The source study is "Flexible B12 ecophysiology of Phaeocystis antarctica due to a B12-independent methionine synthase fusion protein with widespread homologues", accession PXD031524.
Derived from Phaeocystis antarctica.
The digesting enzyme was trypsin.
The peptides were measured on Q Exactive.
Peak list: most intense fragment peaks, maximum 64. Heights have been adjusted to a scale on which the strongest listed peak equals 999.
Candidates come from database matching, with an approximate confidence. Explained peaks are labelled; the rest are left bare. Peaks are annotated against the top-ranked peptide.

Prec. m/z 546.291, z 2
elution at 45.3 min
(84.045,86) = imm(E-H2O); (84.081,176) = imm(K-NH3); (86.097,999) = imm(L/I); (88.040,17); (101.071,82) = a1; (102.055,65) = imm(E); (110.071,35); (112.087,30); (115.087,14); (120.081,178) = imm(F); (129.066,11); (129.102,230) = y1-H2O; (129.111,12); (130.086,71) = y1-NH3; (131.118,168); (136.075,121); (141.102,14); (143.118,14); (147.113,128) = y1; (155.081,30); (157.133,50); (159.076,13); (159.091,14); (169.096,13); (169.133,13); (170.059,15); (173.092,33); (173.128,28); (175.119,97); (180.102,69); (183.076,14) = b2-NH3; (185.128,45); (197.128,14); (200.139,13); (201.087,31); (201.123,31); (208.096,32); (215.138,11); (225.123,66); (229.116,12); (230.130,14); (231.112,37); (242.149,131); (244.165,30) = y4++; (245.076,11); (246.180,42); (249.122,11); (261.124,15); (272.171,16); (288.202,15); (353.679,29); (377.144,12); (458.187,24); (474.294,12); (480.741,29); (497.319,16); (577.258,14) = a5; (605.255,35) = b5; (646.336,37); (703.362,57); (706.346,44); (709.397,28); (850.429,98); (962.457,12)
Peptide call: QAFEELVQK
How sure: 65%
Alternative assignments: -
Observed mass: 1090.567 Da